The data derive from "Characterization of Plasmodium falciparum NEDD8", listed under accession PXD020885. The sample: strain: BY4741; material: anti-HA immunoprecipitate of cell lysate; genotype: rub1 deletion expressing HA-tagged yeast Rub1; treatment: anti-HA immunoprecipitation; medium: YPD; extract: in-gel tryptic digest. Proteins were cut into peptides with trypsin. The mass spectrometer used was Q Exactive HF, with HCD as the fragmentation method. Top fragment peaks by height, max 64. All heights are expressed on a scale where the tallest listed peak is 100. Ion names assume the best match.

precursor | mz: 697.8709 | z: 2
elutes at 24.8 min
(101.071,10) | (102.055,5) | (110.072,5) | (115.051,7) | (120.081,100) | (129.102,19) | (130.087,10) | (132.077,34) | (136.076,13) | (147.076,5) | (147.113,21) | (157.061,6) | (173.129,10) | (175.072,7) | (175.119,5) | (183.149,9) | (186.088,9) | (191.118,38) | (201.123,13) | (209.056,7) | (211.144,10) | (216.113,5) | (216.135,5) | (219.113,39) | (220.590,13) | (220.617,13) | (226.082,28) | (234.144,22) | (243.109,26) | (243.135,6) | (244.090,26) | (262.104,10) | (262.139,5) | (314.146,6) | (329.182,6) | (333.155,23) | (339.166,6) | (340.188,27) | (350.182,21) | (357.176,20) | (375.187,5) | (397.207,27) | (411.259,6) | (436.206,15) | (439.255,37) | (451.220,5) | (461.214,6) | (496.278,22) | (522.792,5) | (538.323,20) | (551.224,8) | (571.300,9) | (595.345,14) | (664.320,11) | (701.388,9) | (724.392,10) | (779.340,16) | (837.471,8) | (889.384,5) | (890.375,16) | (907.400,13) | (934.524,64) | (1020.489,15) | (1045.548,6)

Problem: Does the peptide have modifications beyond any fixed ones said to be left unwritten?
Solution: Negative.

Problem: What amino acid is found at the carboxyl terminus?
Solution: K (lysine).

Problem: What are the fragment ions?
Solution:
147.113 y1+
234.144 y2+
397.207 y3+
496.278 y4+
595.345 y5+
724.392 y6+
837.471 y7+
934.524 y8+
219.113 b2+
333.155 b3+
461.214 b4+
129.102 y1-H2O+
130.087 y1-NH3+
216.135 y2-H2O+
1045.548 y9-NH3+
522.792 y9-H2O++
191.118 a2+
183.149 internal-PL-CO
186.088 internal-AN
211.144 internal-PL
243.109 internal-NQ
243.135 internal-LE
314.146 internal-ANQ
340.188 internal-PLE
439.255 internal-PLEV
538.323 internal-PLEVV
701.388 internal-PLEVVY
101.071 imm. Q
102.055 imm. E
120.081 imm. F
136.076 imm. Y

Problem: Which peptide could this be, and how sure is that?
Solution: FANQPLEVVYSK
Conf.: 0.99

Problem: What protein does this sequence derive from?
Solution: Serine/arginine (SR)-type shuttling mRNA binding protein NPL3 (NPL3, Q01560), residues 183 to 194.